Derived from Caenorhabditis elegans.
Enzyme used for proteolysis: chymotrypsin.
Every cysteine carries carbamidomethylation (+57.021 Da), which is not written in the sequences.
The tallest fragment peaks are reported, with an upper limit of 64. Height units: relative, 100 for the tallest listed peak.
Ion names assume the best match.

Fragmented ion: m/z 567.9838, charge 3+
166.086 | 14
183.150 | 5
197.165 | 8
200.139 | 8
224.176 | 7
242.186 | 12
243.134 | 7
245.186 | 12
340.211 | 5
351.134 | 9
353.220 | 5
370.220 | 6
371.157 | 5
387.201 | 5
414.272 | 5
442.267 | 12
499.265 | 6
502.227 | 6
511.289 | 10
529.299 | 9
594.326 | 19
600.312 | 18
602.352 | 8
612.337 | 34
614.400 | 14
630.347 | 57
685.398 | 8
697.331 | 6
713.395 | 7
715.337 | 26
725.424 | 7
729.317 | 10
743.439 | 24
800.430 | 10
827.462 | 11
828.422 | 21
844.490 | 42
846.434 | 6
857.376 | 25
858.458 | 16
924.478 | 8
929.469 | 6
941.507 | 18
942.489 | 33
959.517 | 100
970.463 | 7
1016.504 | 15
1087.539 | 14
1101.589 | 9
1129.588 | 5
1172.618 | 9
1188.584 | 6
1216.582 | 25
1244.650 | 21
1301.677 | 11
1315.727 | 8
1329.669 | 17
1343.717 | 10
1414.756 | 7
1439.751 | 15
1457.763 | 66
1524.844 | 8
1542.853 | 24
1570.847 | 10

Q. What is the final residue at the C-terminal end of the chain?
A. The residue is leucine or isoleucine (L/I).

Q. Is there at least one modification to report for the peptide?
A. No, none to report.

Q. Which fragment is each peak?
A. y2 +LL 245.186, y5 +RVN 614.400, y7 +TE 844.490, b2 +KL 242.186, b4 +EA 442.267, b5 +S 529.299, b6 +T 630.347, b8 +ID 858.458, b11 +TER 1244.650, b12 +V 1343.717, b13 +N 1457.763, b14 +L 1570.847, y7-NH3 827.462, b2-H2O 224.176, b3-H2O 353.220, b5-H2O 511.289, b6-H2O 612.337, b7-H2O 725.424, b13-H2O 1439.751, a4 414.272, a6 602.352, a12 1315.727, a14 1542.853, internal LE 243.134, internal RVN 370.220, internal TER 387.201, internal ERVN 499.265, internal DTER 502.227

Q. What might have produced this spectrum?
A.
1) KLEASTIDTERVNLL, secure, 99%

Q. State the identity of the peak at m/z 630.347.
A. m/z 630.347: b6, the first 6 residues (KLEAST), charge 1+.

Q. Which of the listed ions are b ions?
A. b2, b4, b5, b6, b8, b11, b12, b13 and b14.

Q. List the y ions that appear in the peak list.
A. y2, y5 and y7.

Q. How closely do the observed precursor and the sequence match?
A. Against the calculated m/z of 567.9842, the error is -0.8 ppm.